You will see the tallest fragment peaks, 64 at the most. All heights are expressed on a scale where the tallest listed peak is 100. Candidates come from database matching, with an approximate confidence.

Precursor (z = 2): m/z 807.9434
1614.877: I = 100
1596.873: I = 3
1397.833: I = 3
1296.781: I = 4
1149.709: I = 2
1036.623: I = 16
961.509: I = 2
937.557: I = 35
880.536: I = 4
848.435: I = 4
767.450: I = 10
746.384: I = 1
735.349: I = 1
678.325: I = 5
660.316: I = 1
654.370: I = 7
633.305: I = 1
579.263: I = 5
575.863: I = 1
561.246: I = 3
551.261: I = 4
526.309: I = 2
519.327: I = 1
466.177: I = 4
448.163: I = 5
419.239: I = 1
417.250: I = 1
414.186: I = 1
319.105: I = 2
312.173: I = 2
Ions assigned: y2 +HR at 312.173; y3 +K[+86.0368] at 526.309; y4 +Q at 654.370; y5 +I at 767.450; y6 +L at 880.536; y7 +G at 937.557; y8 +V at 1036.623; y9 +L at 1149.709; y10 +F at 1296.781; y11 +T at 1397.833; b3 +GC[+57.0215]T at 319.105; b4 +F at 466.177; b5 +L at 579.263; b6 +V at 678.325; b7 +G at 735.349; b8 +L at 848.435; b9 +I at 961.509; b4-H2O at 448.163; b5-H2O at 561.246; b6-H2O at 660.316; a5 at 551.261; prec at 1614.877; internal FLVG at 417.250
Best candidate: GC[+57.0215]TFLVGLIQK[+86.0368]HR
Certainty: 90%
Calculated monoisotopic mass: 1613.8712 Da
Mass error: +0.7 ppm
Order not fixed by the main ion series: G1-C2, H12-R13

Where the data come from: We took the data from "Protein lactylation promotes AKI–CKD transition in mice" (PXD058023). The sample was sourced from Mus musculus. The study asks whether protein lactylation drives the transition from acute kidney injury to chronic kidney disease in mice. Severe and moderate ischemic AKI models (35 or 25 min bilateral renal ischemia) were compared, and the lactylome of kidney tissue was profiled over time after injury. Conditions of this sample: material: kidney. Peptides were produced with trypsin as the protease. Mass spectrometer: timsTOF Pro. The peak lists were processed by MaxQuant, which moves fragments of known charge to their 1+ m/z.